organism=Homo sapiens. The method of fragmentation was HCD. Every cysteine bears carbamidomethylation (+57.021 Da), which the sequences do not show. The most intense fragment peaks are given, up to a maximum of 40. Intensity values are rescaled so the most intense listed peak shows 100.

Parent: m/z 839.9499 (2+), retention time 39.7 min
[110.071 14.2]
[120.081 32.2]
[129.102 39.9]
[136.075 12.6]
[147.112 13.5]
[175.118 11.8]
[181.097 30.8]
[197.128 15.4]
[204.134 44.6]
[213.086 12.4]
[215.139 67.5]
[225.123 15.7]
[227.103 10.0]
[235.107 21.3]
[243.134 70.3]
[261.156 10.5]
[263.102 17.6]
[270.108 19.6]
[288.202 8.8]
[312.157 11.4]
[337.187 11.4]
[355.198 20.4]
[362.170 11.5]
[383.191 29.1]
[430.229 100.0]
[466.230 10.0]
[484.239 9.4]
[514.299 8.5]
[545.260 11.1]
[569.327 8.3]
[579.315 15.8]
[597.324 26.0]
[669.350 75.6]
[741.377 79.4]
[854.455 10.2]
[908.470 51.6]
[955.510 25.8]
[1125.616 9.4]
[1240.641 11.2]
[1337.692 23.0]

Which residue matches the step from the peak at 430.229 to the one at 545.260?
Gap of 115.031 observed, consistent with residue mass 115.027 for aspartate (D).

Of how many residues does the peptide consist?
Peptide length = 16 residues.

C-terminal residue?
K, lysine.

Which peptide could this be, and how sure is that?
EIVPN[+0.9840]GITLPVDPEGK
Est. probability: 0.99

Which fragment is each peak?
{"y1-H2O": 129.10, "y1": 147.11, "internal VP": 197.13, "y2": 204.13, "internal PN[+0.9840]": 213.09, "a2": 215.14, "b2-H2O": 225.12, "internal PE": 227.10, "b2": 243.13, "internal PN[+0.9840]G": 270.11, "internal VPN[+0.9840]": 312.16, "internal PN[+0.9840]GI": 383.19, "y4": 430.23, "internal PN[+0.9840]GIT": 484.24, "y5": 545.26, "internal PN[+0.9840]GITL": 597.32, "y13++": 669.35, "y7": 741.38, "y8": 854.46, "y9": 955.51, "y11": 1125.62, "y12": 1240.64, "y13": 1337.69}

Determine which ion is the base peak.
m/z 430.229 represents y4, namely the last 4 residues (PEGK), charge 1+.

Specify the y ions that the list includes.
y1, y2, y4, y5, y7, y8, y9, y11, y12 and y13.

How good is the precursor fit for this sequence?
+1.6 ppm, based on a calculated m/z of 839.9485.